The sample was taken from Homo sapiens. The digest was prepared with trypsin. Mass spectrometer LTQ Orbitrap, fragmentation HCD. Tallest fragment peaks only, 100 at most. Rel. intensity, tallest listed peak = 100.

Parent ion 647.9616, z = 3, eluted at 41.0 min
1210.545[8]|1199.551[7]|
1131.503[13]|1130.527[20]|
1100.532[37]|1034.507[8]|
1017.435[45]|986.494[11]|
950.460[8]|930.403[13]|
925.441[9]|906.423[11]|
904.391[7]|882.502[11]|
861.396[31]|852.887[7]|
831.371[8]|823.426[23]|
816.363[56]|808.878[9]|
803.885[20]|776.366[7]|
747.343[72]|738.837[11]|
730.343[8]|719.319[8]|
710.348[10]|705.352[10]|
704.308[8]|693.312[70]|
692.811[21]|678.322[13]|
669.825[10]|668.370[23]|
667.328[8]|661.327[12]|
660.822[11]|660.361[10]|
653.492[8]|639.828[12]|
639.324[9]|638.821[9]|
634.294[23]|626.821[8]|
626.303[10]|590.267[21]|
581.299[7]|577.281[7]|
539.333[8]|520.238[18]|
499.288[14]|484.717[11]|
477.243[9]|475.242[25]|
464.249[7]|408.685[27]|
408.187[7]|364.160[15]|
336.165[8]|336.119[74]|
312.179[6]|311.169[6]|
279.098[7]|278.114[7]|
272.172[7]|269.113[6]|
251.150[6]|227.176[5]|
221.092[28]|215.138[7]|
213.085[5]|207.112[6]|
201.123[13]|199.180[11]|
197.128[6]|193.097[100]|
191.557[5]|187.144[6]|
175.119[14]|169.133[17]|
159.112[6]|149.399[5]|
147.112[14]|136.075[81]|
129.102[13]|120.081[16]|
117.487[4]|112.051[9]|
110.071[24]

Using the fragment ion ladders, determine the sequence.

Precursor m/z = 647.9616, charge = 3+, neutral mass = 1940.863 Da.

Take water plus a proton (19.018) as the start and read the y series from the C-terminus:
y1 175.119: +156.101 = R
y2 312.179: +137.060 = H
y3 475.242: +163.063 = Y
y4 590.267: +115.025 = D
y5 719.319: +129.052 = E
y6 816.363: +97.044 = P
y7 930.403: +114.040 = N
y8 1017.435: +87.032 = S
y9 1130.527: +113.092 = L/I
The last y ion falls 811.34 short of MH+, which corresponds to an open gap

Here is the b series, read from the N-terminus and starting from a proton (1.007):
b2 221.092: +220.085 = tentatively G + Y, order unknown
b3 336.119: +115.027 = D
b? 925.441: +589.322 = an open gap

Across the two ladders, b 336.119 to the complement of y 1130.527: 476.23 = an open gap

The steps fix <220.085>D<476.23>LSNPEDYHR, where a mass stands for residues that they leave open. Any L could be I.

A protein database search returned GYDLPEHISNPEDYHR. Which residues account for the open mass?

Gap 220.085 -> GY (220.085)
Gap 476.23 -> LPEH (476.238)
Whole peptide: calculated 1940.865 Da, measured 1940.863.

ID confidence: high
Peak assignments: 110.07 = Imm-H; 136.08 = Imm-Y; 175.12 = y1; 193.10 = a2; 201.12 = IS internal; 221.09 = b2; 251.15 = HI internal; 279.10 = YD internal; 312.18 = y2; 336.12 = b3; 364.16 = PEH internal; 408.69 = y6²⁺; 475.24 = y3; 477.24 = LPEH internal; 590.27 = y4; 634.29 = y10²⁺; 678.32 = PEHISN internal; 719.32 = y5; 738.84 = y12-NH3²⁺; 747.34 = y12²⁺; 803.89 = y13²⁺; 816.36 = y6; 852.89 = y14-NH3²⁺; 861.40 = y14²⁺; 925.44 = b8; 930.40 = y7; 1017.44 = y8; 1130.53 = y9